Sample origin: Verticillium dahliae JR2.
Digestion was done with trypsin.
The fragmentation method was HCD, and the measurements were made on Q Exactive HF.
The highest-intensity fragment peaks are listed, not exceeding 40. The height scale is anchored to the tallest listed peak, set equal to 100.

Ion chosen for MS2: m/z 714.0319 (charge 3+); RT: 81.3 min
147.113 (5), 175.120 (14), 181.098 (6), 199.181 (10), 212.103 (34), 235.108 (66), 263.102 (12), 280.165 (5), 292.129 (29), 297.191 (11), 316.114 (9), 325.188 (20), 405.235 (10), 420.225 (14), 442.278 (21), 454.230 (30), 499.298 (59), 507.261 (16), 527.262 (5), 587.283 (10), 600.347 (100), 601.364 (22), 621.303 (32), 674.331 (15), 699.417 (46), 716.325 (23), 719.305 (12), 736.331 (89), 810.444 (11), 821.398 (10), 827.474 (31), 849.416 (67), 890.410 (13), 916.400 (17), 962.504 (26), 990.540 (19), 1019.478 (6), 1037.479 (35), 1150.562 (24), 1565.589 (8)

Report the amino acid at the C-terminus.
R, that is, arginine.

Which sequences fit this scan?
1. FPGVC(cam)LFSEIYQVTGPVAR 99%

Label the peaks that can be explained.
- y1, 175.12
- FS internal, 235.11
- YQ internal, 292.13
- GPVA internal, 325.19
- y8-H2O^2, 405.24
- y4, 442.28
- y5, 499.30
- PGVC(cam)L internal, 527.26
- y6, 600.35
- b6, 674.33
- y7, 699.42
- y8-NH3, 810.44
- b7, 821.40
- y8, 827.47
- y9, 990.54
- b9-H2O, 1019.48
- b9, 1037.48
- b10, 1150.56

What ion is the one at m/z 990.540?
You are looking at y9 at m/z 990.540, which corresponds to the last 9 residues (YQVTGPVAR), charge 1+.

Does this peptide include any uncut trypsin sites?
No site was missed.

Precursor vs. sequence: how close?
m/z calculated: 714.0347. Resulting error: -3.9 ppm.